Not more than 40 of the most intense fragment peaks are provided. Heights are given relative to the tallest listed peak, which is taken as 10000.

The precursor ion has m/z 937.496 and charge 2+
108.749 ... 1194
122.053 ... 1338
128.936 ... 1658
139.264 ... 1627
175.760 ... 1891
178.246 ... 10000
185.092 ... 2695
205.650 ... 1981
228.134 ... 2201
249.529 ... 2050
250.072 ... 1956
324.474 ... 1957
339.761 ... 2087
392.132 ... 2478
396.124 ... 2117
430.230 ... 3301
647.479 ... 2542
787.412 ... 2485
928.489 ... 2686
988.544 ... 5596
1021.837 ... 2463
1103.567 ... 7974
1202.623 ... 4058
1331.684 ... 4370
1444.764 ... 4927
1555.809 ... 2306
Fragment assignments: y_8 988.544 | y_9 +N(deam) 1103.567 | y_10 +V 1202.623 | y_11 +E 1331.684 | y_12 +I 1444.764 | b_4 430.230 | y_13-NH3 1555.809 | b_2-H2O 185.092 | prec-H2O(2+) 928.489 | int. VQ 228.134
Potential peptides:
1. TTVQIEVN(deam)GEKKEELR (high)
Monoisotopic mass: 1872.9793 Da; Intensity explained: 50%; Bonds covered: 5 of 15; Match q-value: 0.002; Observed mass: 1872.977 Da

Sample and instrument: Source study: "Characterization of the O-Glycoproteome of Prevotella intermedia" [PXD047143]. The sample is from Prevotella intermedia ATCC 25611 = DSM 20706. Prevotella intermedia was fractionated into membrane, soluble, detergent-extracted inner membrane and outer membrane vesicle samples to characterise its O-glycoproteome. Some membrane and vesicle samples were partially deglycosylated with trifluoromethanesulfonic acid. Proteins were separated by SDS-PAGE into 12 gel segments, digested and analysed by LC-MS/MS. Experimental condition: strain: ATCC 25611. The sample was digested using trypsin. Measurements were performed with Orbitrap Fusion Lumos as the instrument.